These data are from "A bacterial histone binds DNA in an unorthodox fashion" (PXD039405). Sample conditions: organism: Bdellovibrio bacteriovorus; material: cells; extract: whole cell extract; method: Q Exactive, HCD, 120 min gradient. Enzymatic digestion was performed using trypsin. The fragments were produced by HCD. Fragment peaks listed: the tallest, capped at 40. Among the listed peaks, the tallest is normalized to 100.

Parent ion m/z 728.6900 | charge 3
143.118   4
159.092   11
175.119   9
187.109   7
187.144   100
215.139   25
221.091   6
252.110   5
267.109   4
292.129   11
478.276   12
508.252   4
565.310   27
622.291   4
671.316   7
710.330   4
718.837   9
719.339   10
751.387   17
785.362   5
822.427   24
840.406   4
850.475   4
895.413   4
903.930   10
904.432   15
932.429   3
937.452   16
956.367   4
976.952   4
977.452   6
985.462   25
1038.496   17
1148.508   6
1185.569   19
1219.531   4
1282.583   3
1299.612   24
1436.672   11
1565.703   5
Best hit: TLYGALEHNFTDAWSGFVR
Conf.: very strong
Calculated mass: 2183.0436 Da | Explained intensity: 89% | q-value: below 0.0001 | Taxon: Escherichia coli | Neutral mass: 2183.048 Da | Stretches of unproven order: T1-L2, G4-L6, G16-V18
Annotated peaks:
143.118   4 <?>
159.092   11 <W immonium>
175.119   9 <y(1)+>
187.109   7 <?>
187.144   100 <a(2)+>
215.139   25 <b(2)+>
221.091   6 <YG internal>
252.110   5 <HN internal>
267.109   4 <EH internal>
292.129   11 <YGA internal>
478.276   12 <y(4)+>
508.252   4 <?>
565.310   27 <y(5)+>
622.291   4 <?>
671.316   7 <?>
710.330   4 <y(12)-NH3++>
718.837   9 <y(12)++>
719.339   10 <y(12)++ M+1>
751.387   17 <y(6)+>
785.362   5 <?>
822.427   24 <y(7)+>
840.406   4 <?>
850.475   4 <?>
895.413   4 <y(16)-NH3++>
903.930   10 <y(16)++>
904.432   15 <y(16)++ M+1>
932.429   3 <?>
937.452   16 <y(8)+>
956.367   4 <?>
976.952   4 <y(17)-NH3++>
977.452   6 <y(17)-NH3++ M+1>
985.462   25 <y(17)++>
1038.496   17 <y(9)+>
1148.508   6 <?>
1185.569   19 <y(10)+>
1219.531   4 <?>
1282.583   3 <y(11)-NH3+>
1299.612   24 <y(11)+>
1436.672   11 <y(12)+>
1565.703   5 <y(13)+>